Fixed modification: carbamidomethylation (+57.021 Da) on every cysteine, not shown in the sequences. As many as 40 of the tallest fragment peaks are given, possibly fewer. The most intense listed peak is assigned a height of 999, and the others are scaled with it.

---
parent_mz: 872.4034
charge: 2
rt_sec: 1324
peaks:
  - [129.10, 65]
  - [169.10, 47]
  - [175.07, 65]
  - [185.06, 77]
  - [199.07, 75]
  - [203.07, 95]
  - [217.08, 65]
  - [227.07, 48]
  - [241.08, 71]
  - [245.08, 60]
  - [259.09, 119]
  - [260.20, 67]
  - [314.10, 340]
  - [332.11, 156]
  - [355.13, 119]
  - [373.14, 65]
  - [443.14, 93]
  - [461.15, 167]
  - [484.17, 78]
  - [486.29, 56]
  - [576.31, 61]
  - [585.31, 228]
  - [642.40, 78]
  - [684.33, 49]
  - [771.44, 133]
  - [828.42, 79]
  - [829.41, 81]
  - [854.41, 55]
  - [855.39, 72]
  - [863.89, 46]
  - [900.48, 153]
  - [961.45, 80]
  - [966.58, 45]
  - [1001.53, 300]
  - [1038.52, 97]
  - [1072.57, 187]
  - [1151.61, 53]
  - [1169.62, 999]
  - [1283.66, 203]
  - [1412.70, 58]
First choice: DSEENPATEERPEKI
Probability: 0.99
PTMs: none; Monoisotopic mass: 1742.7959 Da; Explained intensity: 85%; Species: Homo sapiens
Fragment assignments:
169.10: int(PA)
175.07: a2
185.06: b2-H2O
199.07: int(SE-H2O)
203.07: b2
217.08: int(SE)
241.08: int(EE-H2O)
259.09: int(EE)
260.20: y2
314.10: b3-H2O
332.11: b3
355.13: int(EEN-H2O)
373.14: int(EEN)
443.14: b4-H2O
461.15: b4
486.29: y4
576.31: y10-H2O(2+)
585.31: y10(2+)
642.40: y5
684.33: int(PATEER)
771.44: y6
863.89: precursor-NH3(2+)
900.48: y7
1001.53: y8
1072.57: y9
1151.61: y10-H2O
1169.62: y10
1283.66: y11
1412.70: y12

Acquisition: Derived from Homo sapiens. The sample: clinical group: histologically normal; time: adult; material: monocytes; extract: basic reversed-phase peptide fractionation; method: basic reversed-phase fractionation, LTQ Orbitrap Elite; fraction: 16. The method of fragmentation was HCD.